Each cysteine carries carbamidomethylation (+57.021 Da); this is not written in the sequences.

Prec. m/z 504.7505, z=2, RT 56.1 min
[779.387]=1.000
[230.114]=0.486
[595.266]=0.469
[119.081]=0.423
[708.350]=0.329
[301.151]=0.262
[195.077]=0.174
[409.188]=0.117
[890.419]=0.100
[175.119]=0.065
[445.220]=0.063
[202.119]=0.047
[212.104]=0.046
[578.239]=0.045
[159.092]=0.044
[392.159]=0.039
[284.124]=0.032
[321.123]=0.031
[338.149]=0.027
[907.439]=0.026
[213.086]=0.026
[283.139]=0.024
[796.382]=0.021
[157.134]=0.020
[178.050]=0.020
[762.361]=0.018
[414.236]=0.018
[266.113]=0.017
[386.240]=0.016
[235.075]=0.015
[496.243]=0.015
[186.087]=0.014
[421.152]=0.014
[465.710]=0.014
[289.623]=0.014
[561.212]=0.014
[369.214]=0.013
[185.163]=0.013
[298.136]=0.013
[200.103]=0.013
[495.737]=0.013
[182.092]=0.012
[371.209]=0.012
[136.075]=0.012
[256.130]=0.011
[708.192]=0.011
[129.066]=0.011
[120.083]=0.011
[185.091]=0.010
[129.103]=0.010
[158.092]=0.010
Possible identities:
#1 TQAIWAM(diox)R - 90%
Mods: dioxidation on M7 | Precursor error: +0.6 ppm | Share of listed intensity explained: 78% | Bonds covered: 7 of 7 | Protein: Vitellogenin (RvY_01073-1, A0A1D1UL42) | Location: 668-675 | Organism: Ramazzottius varieornatus | Neutral mass: 1007.486 Da
Assignments: 158.092 is y1-NH3 | 159.092 is W immonium | 175.119 is y1 | 200.103 is internal QA | 202.119 is a2 | 212.104 is b2-H2O | 213.086 is b2-NH3 | 230.114 is b2 | 235.075 is internal AM(diox) | 283.139 is b3-H2O | 284.124 is b3-NH3 | 289.623 is y4-NH3++ | 298.136 is y4++ | 301.151 is b3 | 321.123 is y2-NH3 | 338.149 is y2 | 371.209 is internal AIW | 386.240 is a4 | 392.159 is y3-NH3 | 409.188 is y3 | 414.236 is b4 | 421.152 is internal WAM(diox) | 578.239 is y4-NH3 | 595.266 is y4 | 708.350 is y5 | 762.361 is y6-NH3 | 779.387 is y6 | 890.419 is y7-NH3 | 907.439 is y7

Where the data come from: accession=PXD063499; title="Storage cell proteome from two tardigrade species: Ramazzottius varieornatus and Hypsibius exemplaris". Species listed for the study: Ramazzottius varieornatus and Hypsibius exemplaris. The sample: material: storage cells; treatment: starved 48 h. Enzyme used for proteolysis: trypsin. Setup: Orbitrap Exploris 480, HCD.